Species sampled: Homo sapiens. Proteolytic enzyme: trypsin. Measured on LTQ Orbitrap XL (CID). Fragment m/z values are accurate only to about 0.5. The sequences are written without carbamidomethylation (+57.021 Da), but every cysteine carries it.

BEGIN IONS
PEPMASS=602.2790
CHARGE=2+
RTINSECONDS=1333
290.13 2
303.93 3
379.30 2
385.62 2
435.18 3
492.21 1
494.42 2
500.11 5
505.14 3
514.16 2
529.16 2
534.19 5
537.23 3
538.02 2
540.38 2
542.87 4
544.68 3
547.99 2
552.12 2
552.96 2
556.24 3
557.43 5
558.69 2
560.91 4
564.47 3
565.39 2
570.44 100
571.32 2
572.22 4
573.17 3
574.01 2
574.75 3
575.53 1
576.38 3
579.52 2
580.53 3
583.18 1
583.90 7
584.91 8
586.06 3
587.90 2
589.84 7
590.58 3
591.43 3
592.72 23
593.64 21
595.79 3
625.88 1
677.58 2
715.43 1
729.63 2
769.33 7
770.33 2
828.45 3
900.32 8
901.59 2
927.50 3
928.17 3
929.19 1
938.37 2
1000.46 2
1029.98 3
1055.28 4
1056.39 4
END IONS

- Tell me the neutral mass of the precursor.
  That works out to 1202.543 Da: (m/z − 1.00728) × 2.

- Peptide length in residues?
  10 residues.

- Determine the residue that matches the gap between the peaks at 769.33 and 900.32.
  That is a gap of 130.99, so it matches methionine (M) (residue mass 131.04).

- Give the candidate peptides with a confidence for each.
  #1 GM[+15.9949]VMYTSKDR	95%

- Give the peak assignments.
  - 290.13: y2
- 435.18: b4
- 505.14: y4
- 769.33: y6
- 770.33: y6 13C
- 900.32: y7

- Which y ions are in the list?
  y2, y4, y6 and y7.

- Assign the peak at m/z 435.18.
  Identity of m/z 435.18: b4 - the first 4 residues (GMVM), charge 1+.